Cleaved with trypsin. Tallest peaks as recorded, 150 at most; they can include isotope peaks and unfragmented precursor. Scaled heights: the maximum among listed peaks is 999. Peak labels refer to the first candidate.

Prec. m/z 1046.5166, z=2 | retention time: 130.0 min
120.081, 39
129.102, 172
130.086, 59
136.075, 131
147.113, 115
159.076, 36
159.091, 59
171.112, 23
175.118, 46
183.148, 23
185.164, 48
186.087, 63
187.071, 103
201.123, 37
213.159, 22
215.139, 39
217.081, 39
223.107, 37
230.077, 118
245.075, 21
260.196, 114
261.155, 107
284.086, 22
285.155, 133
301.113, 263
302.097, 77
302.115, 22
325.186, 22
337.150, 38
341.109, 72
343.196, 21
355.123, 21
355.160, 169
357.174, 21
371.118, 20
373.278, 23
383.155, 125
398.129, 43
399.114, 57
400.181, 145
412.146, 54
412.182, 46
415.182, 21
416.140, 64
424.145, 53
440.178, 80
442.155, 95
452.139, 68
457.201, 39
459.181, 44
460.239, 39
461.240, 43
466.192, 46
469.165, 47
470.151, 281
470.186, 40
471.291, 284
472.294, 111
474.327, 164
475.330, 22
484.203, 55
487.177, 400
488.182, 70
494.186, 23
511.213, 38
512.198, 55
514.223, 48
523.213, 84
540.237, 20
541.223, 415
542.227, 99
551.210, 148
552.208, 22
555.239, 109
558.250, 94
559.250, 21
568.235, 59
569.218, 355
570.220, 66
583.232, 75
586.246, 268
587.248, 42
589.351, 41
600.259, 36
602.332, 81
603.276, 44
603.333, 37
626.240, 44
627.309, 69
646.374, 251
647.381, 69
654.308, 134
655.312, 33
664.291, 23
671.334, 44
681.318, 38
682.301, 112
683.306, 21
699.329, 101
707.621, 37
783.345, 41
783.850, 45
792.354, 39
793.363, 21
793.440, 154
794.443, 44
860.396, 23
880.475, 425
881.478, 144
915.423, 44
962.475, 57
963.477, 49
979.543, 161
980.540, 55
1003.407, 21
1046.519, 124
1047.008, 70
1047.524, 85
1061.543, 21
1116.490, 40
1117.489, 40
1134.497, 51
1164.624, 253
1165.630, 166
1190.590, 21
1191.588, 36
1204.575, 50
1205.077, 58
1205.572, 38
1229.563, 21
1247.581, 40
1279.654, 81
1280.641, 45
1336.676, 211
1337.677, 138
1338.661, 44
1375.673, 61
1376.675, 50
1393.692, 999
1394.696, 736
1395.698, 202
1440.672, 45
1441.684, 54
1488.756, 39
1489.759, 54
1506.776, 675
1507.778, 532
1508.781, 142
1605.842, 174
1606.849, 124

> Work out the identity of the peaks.
y1 +K = 147.113, y2 +L = 260.196, y3 +I = 373.278, y4 +T = 474.327, y5 +D = 589.351, y6 +G = 646.374, y7 +F = 793.440, y8 +S = 880.475, y9 +V = 979.543, y11 +GQ = 1164.624, y12 +D = 1279.654, y13 +G = 1336.676, y14 +G = 1393.692, y15 +I = 1506.776, y16 +V = 1605.842, b2 +GE = 187.071, b3 +D = 302.097, b4 +N = 416.140, b5 +A = 487.177, b6 +V = 586.246, b7 +I = 699.329, y1-18 = 129.102, y1-17 = 130.086, y14-18 = 1375.673, y15-18 = 1488.756, y15-17 = 1489.759, b3-18 = 284.086, b4-18 = 398.129, b4-17 = 399.114, b5-18 = 469.165, b5-17 = 470.151, b6-18 = 568.235, b6-17 = 569.218, b7-18 = 681.318, b7-17 = 682.301, a2 = 159.076, a5 = 459.181, a6 = 558.250, a7 = 671.334, int(AV) = 171.112, int(VI-28) = 185.164, int(NA) = 186.087, int(VI) = 213.159, int(TI) = 215.139, int(DT) = 217.081, int(DN) = 230.077, int(ED) = 245.075, int(NAV) = 285.155, int(DNA) = 301.113, int(DNAV) = 400.181, imm. F = 120.081, int(DNA)+i = 302.115, y4+i = 475.330, b5+i = 488.182, a6+i = 559.250, b6-17+i = 570.220, b6+i = 587.248, y6+i = 647.381, b7-17+i = 683.306, y7+i = 794.443, y8+i = 881.478, y9+i = 980.540, y11+i = 1165.630, y13+i = 1337.677, y14-18+i = 1376.675, y14+i = 1394.696, y14+2i = 1395.698, y15+i = 1507.778, y15+2i = 1508.781, y16+i = 1606.849

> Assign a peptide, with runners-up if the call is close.
1. GEDNAVIGGDGQVSFGDTILK - 0.99